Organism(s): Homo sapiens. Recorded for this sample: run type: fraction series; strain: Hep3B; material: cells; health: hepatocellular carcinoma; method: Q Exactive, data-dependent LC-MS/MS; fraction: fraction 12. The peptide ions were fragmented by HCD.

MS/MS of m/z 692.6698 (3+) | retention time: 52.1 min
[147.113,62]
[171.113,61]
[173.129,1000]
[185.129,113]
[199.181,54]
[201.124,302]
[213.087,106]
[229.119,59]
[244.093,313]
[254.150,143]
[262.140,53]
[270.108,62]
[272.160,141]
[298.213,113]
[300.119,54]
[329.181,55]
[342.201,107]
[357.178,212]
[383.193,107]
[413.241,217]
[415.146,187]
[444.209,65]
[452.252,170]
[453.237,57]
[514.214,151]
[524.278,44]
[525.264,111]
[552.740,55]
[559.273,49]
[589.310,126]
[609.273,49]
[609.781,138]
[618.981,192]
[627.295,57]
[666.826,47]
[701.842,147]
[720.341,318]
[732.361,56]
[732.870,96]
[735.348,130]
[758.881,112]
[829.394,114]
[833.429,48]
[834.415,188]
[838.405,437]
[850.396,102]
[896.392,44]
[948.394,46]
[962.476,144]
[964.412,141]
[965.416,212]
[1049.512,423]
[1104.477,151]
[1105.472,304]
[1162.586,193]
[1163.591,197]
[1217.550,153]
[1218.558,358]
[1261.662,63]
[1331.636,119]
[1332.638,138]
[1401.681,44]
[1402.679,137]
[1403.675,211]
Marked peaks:
mz,ion
147.11,y1
171.11,b2
201.12,y2-NH3
254.15,b3-H2O
272.16,b3
300.12,internal PDS
383.19,b4-H2O
415.15,internal PDSD
452.25,y4
514.21,internal PDSDV
525.26,y9++
589.31,y5
627.30,internal PDSDVL
720.34,y6
732.36,y13++
829.39,y15-H2O++
833.43,y7
838.41,y15++
896.39,b9-H2O
962.48,y8
1049.51,y9
1162.59,y10
1163.59,y10 isotope
1261.66,y11
Sequence: IGTEPDSDVLSEIMHSFAK - 99%
Error: -0.3 ppm
Bonds covered: 13 of 18
From protein: Importin-5 (IPO5, O00410)
Precursor neutral mass: 2074.988 Da